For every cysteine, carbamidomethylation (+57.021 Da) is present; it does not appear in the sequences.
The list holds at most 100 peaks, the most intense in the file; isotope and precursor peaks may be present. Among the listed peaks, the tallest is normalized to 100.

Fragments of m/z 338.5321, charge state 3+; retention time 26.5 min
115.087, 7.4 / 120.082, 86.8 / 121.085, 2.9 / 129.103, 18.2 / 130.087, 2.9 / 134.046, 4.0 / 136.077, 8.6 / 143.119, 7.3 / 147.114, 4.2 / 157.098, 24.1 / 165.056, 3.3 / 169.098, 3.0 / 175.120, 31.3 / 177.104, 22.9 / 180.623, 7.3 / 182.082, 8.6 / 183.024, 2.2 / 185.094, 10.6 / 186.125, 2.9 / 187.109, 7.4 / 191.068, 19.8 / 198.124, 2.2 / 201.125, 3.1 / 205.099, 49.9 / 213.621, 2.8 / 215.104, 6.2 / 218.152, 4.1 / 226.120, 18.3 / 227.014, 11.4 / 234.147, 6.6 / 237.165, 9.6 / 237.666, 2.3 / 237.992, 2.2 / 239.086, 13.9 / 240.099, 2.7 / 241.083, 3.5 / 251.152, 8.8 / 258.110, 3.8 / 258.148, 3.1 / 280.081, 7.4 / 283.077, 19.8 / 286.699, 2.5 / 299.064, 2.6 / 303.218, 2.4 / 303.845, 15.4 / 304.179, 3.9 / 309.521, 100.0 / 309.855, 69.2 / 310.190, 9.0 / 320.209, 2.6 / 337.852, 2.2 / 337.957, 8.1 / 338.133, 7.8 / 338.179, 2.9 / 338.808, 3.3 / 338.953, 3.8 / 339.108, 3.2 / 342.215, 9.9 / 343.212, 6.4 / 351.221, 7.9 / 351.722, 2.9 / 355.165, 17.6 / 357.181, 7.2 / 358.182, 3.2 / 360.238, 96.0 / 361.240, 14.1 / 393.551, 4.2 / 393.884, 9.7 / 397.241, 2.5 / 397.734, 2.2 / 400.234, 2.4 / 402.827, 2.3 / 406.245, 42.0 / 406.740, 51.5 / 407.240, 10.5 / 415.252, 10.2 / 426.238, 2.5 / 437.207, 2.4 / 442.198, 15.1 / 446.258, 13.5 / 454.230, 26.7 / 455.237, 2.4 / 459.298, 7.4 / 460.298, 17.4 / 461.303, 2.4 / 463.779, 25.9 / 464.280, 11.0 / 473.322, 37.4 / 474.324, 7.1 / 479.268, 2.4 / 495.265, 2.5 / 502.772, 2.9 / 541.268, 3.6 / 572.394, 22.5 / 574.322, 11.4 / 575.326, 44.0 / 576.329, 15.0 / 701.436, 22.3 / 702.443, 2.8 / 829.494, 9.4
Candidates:
- SPQEVIGKR: 0.99
Molecular formula: C43H76N14O14
Monoisotopic mass: 1012.5665 Da
Explained intensity: 56%
Source protein: Uridine 5'-monophosphate synthase (UMPS, P11172)
Neutral mass: 1012.574 Da
Order not fixed by the main ion series: none
Interpreted peaks: a2 (157.10); y1 (175.12); y3²⁺ (180.62); b2 (185.09); y4²⁺ (237.17); y4²⁺ M+1 (237.67); y5²⁺ (286.70); y2 (303.22); y8³⁺ (309.52); y8³⁺ M+1 (309.86); y8³⁺ M+2 (310.19); y6-H2O²⁺ (342.22); y3-NH3 (343.21); y6²⁺ (351.22); y6²⁺ M+1 (351.72); internal PQE (355.17); internal QEV (357.18); internal QEV M+1 (358.18); y3 (360.24); y3 M+1 (361.24); y7-H2O²⁺ (406.25); y7-NH3²⁺ (406.74); y7-NH3²⁺ M+1 (407.24); y7²⁺ (415.25); b4 (442.20); internal PQEV (454.23); internal PQEV M+1 (455.24); y8²⁺ (463.78); y8²⁺ M+1 (464.28); y4 (473.32); y4 M+1 (474.32); b5 (541.27); y5 (572.39); y6 (701.44); y6 M+1 (702.44); y7 (829.49)

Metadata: The material is from Homo sapiens. Precursors were fragmented using HCD.